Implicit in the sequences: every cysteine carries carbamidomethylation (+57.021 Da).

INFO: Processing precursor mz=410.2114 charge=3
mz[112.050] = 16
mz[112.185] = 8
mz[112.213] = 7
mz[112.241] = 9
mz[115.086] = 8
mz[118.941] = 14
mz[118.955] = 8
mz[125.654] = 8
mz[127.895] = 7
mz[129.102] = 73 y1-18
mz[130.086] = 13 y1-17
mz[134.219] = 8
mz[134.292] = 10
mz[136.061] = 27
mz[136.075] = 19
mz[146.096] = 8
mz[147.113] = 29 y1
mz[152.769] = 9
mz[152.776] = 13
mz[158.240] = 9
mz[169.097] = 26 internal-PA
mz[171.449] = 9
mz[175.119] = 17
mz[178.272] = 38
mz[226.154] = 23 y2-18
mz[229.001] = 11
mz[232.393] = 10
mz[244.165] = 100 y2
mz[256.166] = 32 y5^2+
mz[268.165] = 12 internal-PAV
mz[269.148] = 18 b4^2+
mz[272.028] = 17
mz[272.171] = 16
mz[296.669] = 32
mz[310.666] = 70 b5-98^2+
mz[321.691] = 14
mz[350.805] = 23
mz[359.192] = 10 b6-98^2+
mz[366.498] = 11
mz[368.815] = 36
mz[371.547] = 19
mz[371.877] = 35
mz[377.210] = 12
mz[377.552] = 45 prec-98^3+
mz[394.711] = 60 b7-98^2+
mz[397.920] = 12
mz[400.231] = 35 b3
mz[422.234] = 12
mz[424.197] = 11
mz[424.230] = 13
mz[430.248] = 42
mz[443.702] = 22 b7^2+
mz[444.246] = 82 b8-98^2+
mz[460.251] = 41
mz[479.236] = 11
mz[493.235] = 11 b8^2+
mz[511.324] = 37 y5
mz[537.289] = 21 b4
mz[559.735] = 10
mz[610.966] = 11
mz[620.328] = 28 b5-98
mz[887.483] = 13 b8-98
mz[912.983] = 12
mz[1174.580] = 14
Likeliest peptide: KRDHT[Phospho]PAVPK
Certainty: 0.99
Mods: phosphorylation on T5 | Calculated mass: 1227.6125 Da | Precursor mass error: -0.1 ppm | Share of listed intensity explained: 53% | Cleavages seen: 6 of 9 | Neutral mass: 1227.612 Da

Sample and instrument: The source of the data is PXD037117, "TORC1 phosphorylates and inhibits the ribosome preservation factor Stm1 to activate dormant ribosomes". Organisms in this study: Saccharomyces cerevisiae and Homo sapiens. Recorded for this sample: extract: phosphopeptides (Fe(III)-IMAC enrichment). Analysis was carried out on Orbitrap Fusion Lumos.